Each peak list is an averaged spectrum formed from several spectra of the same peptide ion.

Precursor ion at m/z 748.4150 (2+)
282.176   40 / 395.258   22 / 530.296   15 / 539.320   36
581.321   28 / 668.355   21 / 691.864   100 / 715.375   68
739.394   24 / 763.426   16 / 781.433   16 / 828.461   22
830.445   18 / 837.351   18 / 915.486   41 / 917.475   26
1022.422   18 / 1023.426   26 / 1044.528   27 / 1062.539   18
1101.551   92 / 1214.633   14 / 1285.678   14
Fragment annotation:
m/z 530.30: y5
m/z 715.38: y7
m/z 828.46: y8
m/z 915.49: y9
m/z 1044.53: y10
m/z 1101.55: y11
m/z 1214.63: y12
m/z 1285.68: y13
m/z 691.86: y14^2+
m/z 282.18: b3
m/z 395.26: b4
m/z 581.32: b6
m/z 668.36: b7
m/z 781.43: b8
m/z 763.43: b8-H2O
m/z 739.39: parent-H2O^2+
Top hit: LPAIGESIGQLQGGR (firm)
Molecular formula: C64H110N20O21; Cleavages seen: 9 of 14; Order not fixed by the main ion series: G9-Q10, L11-R15

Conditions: Sample: Zea mays. Fragmentation used: CID.